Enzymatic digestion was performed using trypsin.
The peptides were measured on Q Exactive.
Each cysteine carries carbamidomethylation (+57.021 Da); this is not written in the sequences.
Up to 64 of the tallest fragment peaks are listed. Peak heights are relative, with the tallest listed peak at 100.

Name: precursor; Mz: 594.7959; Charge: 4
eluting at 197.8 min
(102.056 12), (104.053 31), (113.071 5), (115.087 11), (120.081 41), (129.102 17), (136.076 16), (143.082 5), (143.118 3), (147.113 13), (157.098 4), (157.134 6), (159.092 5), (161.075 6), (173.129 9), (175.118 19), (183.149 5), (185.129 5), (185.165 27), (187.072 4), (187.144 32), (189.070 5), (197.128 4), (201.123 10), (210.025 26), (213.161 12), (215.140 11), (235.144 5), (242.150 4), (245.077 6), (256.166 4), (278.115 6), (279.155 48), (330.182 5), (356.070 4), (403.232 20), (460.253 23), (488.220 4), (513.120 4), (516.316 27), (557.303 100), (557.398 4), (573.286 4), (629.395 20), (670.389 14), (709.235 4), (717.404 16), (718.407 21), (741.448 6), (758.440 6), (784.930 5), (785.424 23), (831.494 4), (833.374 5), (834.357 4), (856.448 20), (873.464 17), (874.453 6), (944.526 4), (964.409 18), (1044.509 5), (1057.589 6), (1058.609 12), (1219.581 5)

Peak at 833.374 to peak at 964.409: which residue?
With a residue mass of 131.040, methionine (M) matches the gap of 131.035.

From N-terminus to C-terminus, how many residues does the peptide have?
A total of 22 residues.

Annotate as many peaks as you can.
102.06 E immonium, 104.05 M immonium, 115.09 internal AA-CO, 129.10 internal GV-CO, 143.08 internal AA, 157.10 internal GV, 157.13 internal LA-CO, 161.08 internal GM-CO, 175.12 y1, 185.13 internal LA, 187.07 internal AD, 189.07 internal GM, 242.15 internal ALG, 256.17 internal LAA, 279.16 y5++, 403.23 y3, 460.25 y4, 557.30 y5, 573.29 b5, 670.39 y6, 785.42 y7, 833.37 b7, 856.45 y8, 964.41 b8, 1044.51 y10, 1219.58 b11

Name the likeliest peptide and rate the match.
1) VDKETMEMLAALGMADLPGVER - secure, 99%

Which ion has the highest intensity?
The peak at m/z 557.303 is assigned to y5, which represents the last 5 residues (PGVER), charge 1+.

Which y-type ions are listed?
y1, y3, y4, y5, y6, y7, y8 and y10.

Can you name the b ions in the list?
b5, b7, b8 and b11.